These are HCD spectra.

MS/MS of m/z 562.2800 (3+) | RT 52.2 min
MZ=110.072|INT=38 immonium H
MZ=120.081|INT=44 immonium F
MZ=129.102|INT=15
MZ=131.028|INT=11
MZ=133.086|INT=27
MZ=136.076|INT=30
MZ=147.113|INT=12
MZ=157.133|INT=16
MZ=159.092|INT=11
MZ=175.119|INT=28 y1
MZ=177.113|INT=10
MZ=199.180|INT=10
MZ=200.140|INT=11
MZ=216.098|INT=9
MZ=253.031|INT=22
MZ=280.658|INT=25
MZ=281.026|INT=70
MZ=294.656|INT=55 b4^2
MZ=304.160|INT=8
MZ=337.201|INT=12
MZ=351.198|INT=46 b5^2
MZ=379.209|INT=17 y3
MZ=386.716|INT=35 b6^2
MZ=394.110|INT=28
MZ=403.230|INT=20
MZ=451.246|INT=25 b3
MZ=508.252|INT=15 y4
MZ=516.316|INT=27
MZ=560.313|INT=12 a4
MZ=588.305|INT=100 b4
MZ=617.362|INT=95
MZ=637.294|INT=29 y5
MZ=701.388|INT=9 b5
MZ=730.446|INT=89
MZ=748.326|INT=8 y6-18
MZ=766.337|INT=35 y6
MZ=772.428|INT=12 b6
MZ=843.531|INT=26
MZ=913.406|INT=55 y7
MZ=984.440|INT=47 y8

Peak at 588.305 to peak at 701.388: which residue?
They sit 113.083 apart, and that matches leucine or isoleucine (L/I) (residue mass 113.084).

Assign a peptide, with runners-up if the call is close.
1) RFFHLAFEEEFGR (99%)